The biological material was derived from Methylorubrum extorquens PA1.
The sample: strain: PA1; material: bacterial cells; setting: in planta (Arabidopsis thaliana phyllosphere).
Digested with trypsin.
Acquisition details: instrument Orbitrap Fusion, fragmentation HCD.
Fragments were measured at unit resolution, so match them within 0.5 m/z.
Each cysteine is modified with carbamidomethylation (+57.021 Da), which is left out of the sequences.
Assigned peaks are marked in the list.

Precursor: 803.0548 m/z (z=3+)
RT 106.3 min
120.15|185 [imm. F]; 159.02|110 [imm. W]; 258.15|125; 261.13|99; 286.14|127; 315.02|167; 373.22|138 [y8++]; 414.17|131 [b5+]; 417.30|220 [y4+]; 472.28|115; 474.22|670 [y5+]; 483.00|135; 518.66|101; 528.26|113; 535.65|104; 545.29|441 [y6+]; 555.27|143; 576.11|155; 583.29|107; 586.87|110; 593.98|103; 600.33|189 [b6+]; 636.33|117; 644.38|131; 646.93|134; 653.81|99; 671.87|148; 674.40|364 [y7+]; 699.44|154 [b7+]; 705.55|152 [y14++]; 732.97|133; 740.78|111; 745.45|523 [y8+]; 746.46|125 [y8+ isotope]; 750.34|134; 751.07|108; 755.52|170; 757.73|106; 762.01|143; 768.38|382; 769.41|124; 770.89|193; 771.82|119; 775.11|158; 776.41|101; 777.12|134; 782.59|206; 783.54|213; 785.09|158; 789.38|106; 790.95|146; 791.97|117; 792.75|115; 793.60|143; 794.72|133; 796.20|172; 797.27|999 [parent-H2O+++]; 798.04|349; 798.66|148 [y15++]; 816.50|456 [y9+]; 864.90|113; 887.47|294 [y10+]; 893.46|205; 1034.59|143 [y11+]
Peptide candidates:
- GAVDAWVIWDPYFAAAEAGGNAR | 0.99
Formula: C111H155N29O32 | Calculated mass: 2406.1393 Da | Error: +1.4 ppm | Share of listed intensity explained: 45% | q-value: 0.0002 | Source protein: Putative aliphatic sulfonates-binding protein (KEC54_18745, A0AAX3WD79) | Organism: Methylorubrum extorquens | Order taken from the database: G1-A5, D10-Y12, G20-R23